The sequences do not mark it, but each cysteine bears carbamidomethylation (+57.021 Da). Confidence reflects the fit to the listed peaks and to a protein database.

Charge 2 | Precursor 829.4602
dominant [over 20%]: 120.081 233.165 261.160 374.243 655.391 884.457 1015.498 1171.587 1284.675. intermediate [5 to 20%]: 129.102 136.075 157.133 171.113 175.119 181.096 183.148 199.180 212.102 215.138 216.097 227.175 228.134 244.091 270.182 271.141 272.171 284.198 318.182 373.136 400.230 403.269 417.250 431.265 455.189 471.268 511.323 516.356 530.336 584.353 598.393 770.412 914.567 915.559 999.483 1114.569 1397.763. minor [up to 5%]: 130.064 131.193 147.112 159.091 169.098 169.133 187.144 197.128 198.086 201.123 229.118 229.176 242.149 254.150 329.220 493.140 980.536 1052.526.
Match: LFILGVMNDAIAQPR, firm
Elemental formula: C75H124N20O20S | Error: +2.2 ppm | Intensity explained: 71% | Cleavages seen: 13 of 14 | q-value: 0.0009 | Protein match: Polyribonucleotide nucleotidyltransferase (pnp, E6MFH3) | Location: 527-541 | Neutral mass: 1656.906 Da
Peak identities: imm F (120.08) | LG internal (171.11) | y1 (175.12) | IL-CO internal (199.18) | IL internal (227.18) | a2 (233.17) | b2 (261.16) | LGV internal (270.18) | y2 (272.17) | ILG internal (284.20) | b3 (374.24) | y3 (400.23) | FILG internal (431.27) | y4 (471.27) | y5 (584.35) | y6 (655.39) | y7 (770.41) | y8 (884.46) | y9 (1015.50) | y10 (1114.57) | y11 (1171.59) | y12 (1284.68) | y13 (1397.76)

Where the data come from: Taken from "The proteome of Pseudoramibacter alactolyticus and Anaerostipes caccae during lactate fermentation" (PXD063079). Species listed for the study: Anaerostipes caccae and Pseudoramibacter alactolyticus. Recorded for this sample: material: cells; time: mid-exponential phase. The digesting enzyme was trypsin. Instrument: Q Exactive (fragmentation by HCD).